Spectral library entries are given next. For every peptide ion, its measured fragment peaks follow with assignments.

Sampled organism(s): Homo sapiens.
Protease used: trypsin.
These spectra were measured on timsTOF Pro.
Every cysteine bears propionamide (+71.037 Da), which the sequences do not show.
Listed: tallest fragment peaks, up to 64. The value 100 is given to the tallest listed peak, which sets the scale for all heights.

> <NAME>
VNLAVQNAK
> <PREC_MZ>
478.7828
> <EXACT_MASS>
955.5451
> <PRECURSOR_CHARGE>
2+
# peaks
243.110/4 (internal QN)
254.112/4
282.185/8
299.173/11 (internal NLA)
308.197/5
310.176/8 (b3-NH3)
314.152/5
315.169/8 (y3-NH3)
327.204/8 (b3)
332.194/20 (y3)
342.181/4
343.163/3
353.226/6
369.226/4
379.219/4
381.212/4 (b4-NH3)
398.203/4
411.241/4
413.212/9
425.218/9
426.199/9
438.282/6
439.232/6
442.242/19 (y4-H2O)
443.224/28 (y4-NH3)
456.258/6
460.252/47 (y4)
471.219/4
471.258/5
481.275/3
484.250/7
489.267/11
526.296/5
542.284/5
542.304/5
546.292/4
556.363/5
559.320/78 (y5)
572.356/10
576.299/10
577.312/4
589.289/4
595.321/7
597.332/5
607.362/4 (b6-H2O)
612.280/6
612.360/4
613.332/7 (y6-NH3)
616.375/4
630.357/100 (y6)
640.345/4
665.366/4
666.362/5
684.366/5
701.395/14
704.389/3
706.396/5
726.413/4 (y7-NH3)
743.444/55 (y7)
753.429/12
767.420/6
824.436/4
830.434/26
857.487/24 (y8)
Confidence in the match: 99%

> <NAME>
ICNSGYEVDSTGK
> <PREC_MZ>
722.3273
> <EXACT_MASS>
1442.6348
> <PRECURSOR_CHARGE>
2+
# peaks
230.123/9
244.083/13
260.143/46 (a2)
288.135/12 (b2)
297.159/10
356.144/9
392.218/11 (y4)
402.183/16 (b3)
410.238/9
415.142/9
416.120/9
426.233/10
475.225/11
507.240/38 (y5)
549.777/9
592.244/9
606.309/9 (y6)
614.304/8
621.287/10
623.323/11
642.687/11
656.312/14
657.266/12 (y12-NH3++)
663.811/9
665.789/11 (y12++)
666.285/36
671.811/11
674.846/16
680.351/9
681.297/8
683.311/9
693.306/13
693.807/19
695.318/9
698.305/10
702.339/14
707.815/10
708.308/13
708.814/18
709.314/21
714.303/13
714.337/8
714.375/9
717.341/11 (y7-H2O)
726.424/12
735.341/21
735.358/14 (y7)
737.361/10
774.312/8
809.346/8
838.342/10 (b7)
890.416/12
898.416/33 (y8)
916.480/13
955.435/73 (y9)
957.437/9
1042.462/48 (y10)
1043.478/25
1139.493/16 (y11-NH3)
1156.511/100 (y11)
1211.498/12
1330.563/8 (y12)
1331.552/9
1341.517/9
Confidence in the match: 99%